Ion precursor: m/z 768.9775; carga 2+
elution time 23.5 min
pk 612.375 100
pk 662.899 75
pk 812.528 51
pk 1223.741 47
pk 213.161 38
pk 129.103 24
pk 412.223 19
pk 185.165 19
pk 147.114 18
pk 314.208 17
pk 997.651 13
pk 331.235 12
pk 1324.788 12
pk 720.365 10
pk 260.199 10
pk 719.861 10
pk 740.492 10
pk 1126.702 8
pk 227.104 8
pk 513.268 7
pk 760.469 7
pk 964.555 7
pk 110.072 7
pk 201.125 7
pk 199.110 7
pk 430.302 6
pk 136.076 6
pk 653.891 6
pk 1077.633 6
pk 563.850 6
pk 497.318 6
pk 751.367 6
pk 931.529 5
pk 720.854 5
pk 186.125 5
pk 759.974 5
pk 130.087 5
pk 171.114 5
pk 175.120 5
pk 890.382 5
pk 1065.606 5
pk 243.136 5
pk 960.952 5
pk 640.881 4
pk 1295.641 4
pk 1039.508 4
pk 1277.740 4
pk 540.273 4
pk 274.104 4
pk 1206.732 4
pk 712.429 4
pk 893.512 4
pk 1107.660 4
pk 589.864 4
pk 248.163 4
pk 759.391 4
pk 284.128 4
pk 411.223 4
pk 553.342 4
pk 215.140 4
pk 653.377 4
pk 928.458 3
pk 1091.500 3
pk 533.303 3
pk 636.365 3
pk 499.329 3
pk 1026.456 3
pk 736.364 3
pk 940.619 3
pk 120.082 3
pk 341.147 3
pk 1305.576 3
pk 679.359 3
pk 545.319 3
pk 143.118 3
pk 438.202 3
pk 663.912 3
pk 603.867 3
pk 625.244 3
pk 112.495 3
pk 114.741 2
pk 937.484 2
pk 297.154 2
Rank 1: LVTPEGKPVSVVALK
Probability correct: 99%
Monoisotopic mass: 1535.9287 Da; Mass error: +7.7 ppm; Explained intensity: 73%; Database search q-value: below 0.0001; Protein match: 3-dehydroquinate synthase II family protein (C3Y92_17725, A0A4P6HQJ3); Neutral mass: 1535.940 Da
Annotation:
129.103	y1-H2O
130.087	y1-NH3
143.118	int. VA-CO
147.114	y1
171.114	int. VA
185.165	a2
186.125	int. GK
199.110	int. TP
201.125	int. VT
213.161	b2
227.104	int. PE
260.199	y2
284.128	int. PEG
314.208	b3
331.235	y3
412.223	int. PEGK
430.302	y4
499.329	y10++
545.319	b11-H2O++
553.342	int. PVSVVA
563.850	y11++
603.867	b12++
612.375	y12++
653.891	y13-H2O++
662.899	y13++
712.429	y14++
759.974	precursor-H2O++
760.469	precursor-NH3++
812.528	y8
940.619	y9
997.651	y10
1107.660	b11
1126.702	y11
1206.732	b12
1223.741	y12
1277.740	b13
1324.788	y13

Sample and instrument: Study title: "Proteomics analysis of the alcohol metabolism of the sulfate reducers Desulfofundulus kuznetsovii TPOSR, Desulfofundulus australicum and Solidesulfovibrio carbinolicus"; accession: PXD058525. Label-free proteomics of sulfate-reducing bacteria grown on different alcohols as electron donors, with lactate as a non-alcohol control, to identify the alcohol dehydrogenases and aldehyde oxidoreductases used. Desulfofundulus kuznetsovii TPOSR was grown on methanol, ethanol, propanediols, butanol, pentanol and heptanol, with and without cobalt and vitamin B12. Desulfofundulus australicum and Solidesulfovibrio carbinolicus were grown on methanol, ethanol and lactate, in biological triplicates. Experimental condition: material: cells; genotype: wild type; treatment: electron donor: methanol; dose: 20 mM; medium: sulfate basal medium with cobalt and vitamin B12; time: mid-exponential phase. The enzyme used for digestion was trypsin. MS/MS on Orbitrap Exploris 480, fragmentation by HCD.